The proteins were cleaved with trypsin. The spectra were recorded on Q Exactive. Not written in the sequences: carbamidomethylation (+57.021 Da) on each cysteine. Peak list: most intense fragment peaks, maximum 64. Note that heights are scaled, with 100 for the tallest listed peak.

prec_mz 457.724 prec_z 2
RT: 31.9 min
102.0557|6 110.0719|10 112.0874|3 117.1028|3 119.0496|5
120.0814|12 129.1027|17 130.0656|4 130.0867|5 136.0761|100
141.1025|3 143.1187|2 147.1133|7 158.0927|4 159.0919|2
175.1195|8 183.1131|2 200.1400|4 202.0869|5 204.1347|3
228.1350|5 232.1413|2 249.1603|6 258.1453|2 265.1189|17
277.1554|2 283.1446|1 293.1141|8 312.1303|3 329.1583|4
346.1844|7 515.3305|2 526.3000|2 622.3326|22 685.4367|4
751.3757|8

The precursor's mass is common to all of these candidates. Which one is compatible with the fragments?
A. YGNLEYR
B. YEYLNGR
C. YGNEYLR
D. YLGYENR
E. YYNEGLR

B
Ion types: b and y; matched: 2 for A, 6 for B, 2 for C, 3 for D and 2 for E.

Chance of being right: 99%
Fragment annotation: {"175.12": "y1", "232.14": "y2", "346.18": "y3", "622.33": "y5", "751.38": "y6", "293.11": "b2", "158.09": "y1-NH3", "329.16": "y3-NH3", "265.12": "a2", "200.14": "internal LN-CO", "228.14": "internal LN", "249.16": "internal YL-CO", "277.16": "internal YL", "102.06": "immonium E", "112.09": "immonium R-NH3", "136.08": "immonium Y"}